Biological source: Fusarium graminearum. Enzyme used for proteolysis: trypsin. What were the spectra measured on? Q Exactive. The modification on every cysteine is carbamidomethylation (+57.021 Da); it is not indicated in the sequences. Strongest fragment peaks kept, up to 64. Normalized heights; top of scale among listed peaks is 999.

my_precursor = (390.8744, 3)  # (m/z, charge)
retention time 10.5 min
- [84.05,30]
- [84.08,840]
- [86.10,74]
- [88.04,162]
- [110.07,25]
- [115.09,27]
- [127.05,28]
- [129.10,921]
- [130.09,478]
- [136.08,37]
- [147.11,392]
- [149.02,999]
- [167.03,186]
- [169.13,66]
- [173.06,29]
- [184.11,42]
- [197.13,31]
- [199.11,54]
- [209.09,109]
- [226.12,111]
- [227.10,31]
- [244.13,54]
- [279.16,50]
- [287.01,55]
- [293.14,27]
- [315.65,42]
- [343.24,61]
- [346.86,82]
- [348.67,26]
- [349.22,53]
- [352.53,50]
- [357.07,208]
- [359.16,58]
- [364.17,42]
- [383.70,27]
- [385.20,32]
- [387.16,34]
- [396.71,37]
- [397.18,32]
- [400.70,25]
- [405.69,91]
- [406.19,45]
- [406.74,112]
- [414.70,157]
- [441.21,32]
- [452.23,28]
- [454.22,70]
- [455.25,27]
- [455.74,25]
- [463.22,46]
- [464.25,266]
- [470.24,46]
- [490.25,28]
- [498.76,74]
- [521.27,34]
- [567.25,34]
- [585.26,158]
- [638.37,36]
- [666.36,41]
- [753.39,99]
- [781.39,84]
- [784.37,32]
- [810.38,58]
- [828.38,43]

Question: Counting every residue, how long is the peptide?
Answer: 10 residues long.

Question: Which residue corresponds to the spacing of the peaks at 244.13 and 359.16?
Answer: The separation is 115.03, consistent with aspartate (D) at residue mass 115.03.

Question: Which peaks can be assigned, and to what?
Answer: {"147.11": "y1+ +K", "343.24": "y3+ +PV", "349.22": "y6++ +RPT", "406.74": "y7++ +D", "464.25": "y8++ +D", "352.53": "y9+++ +K", "244.13": "b2+ +DK", "359.16": "b3+ +D", "315.65": "b5++ +DR", "364.17": "b6++ +P", "828.38": "b7+ +T", "414.70": "b7++", "463.22": "b8++ +P", "129.10": "y1-H2O+", "130.09": "y1-NH3+", "455.25": "y8-H2O++", "455.74": "y8-NH3++", "226.12": "b2-H2O+", "227.10": "b2-NH3+", "810.38": "b7-H2O+", "405.69": "b7-H2O++", "406.19": "b7-NH3++", "454.22": "b8-H2O++", "88.04": "a1+", "385.20": "precursor-NH3+++", "387.16": "internal DDR", "470.24": "internal DRPT", "84.08": "Imm-K-NH3"}

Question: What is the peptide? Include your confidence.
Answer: DKDDRPTPVK [secure, 99%]